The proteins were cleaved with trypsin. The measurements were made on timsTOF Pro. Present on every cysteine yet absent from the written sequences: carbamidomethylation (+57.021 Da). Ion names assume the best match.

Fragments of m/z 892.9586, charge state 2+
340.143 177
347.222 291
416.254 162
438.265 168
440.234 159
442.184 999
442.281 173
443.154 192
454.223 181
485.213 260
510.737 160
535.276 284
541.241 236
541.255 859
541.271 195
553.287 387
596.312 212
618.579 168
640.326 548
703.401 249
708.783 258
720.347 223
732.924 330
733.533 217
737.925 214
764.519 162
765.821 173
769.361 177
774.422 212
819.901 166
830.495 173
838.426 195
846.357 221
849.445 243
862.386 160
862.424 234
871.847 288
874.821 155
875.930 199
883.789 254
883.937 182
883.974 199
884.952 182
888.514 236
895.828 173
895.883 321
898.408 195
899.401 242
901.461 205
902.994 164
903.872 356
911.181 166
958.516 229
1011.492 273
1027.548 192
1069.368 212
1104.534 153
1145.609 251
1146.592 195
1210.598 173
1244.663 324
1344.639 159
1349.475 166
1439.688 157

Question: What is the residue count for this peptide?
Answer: Length: 16 residues.

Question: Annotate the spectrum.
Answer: 347.222 (y3+) | 703.401 (y6+) | 774.422 (y7+) | 1145.609 (y10+) | 1244.663 (y11+) | 849.445 (y15++) | 442.184 (b4+) | 541.255 (b5+) | 640.326 (b6+) | 769.361 (b7+) | 898.408 (b8+) | 1011.492 (b9+) | 1210.598 (b11+) | 883.974 (prec-H2O++) | 454.223 (internal PQEV)

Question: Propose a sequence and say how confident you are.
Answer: SPQEVVEELAQDILSK
Certainty: 0.99
Competing matches: none in contention